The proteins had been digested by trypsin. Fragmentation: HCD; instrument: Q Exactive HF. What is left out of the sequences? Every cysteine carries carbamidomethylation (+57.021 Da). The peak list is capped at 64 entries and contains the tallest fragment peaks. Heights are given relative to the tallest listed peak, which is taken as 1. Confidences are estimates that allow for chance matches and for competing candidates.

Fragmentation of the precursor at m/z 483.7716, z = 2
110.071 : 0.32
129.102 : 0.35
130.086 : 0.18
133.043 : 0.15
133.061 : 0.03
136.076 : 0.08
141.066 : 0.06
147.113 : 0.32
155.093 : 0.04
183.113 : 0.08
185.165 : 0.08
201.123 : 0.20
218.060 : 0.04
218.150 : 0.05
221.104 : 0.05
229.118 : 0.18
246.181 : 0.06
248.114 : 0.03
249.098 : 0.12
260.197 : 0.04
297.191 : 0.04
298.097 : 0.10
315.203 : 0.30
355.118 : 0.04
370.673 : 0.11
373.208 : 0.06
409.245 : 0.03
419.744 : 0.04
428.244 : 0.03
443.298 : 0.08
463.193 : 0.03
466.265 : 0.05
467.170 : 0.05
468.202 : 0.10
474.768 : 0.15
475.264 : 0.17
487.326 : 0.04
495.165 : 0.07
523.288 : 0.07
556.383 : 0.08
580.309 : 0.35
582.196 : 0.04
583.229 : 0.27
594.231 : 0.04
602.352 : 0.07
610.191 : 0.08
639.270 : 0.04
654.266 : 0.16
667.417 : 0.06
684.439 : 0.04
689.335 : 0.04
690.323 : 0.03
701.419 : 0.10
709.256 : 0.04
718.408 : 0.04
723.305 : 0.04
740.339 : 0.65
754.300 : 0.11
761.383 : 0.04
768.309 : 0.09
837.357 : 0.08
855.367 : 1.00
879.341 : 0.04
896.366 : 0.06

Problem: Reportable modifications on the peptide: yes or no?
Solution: No, nothing to report.

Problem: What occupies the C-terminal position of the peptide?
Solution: Lysine [K].

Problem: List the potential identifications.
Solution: QHVDVQLK, very high

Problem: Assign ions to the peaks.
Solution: y1 = 147.113; y2 = 260.197; y4 = 487.326; y5 = 602.352; y6 = 701.419; y7++ = 419.744; y1-H2O = 129.102; y1-NH3 = 130.086; b2-H2O = 248.114; b2-NH3 = 249.098; b4-NH3 = 463.193; b6-H2O = 689.335; b6-NH3 = 690.323; p-H2O++ = 474.768; p-NH3++ = 475.264; imm H = 110.071
Likely interfering peptide: HCGLDANQLKPAK [z=3] - y2 = 218.150; b2 = 298.097; y3 = 315.203; b3 = 355.118; y4 = 443.298; b4 = 468.202; y5 = 556.383; b5 = 583.229; b6 = 654.266; y6 = 684.439; b7 = 768.309; b8 = 896.366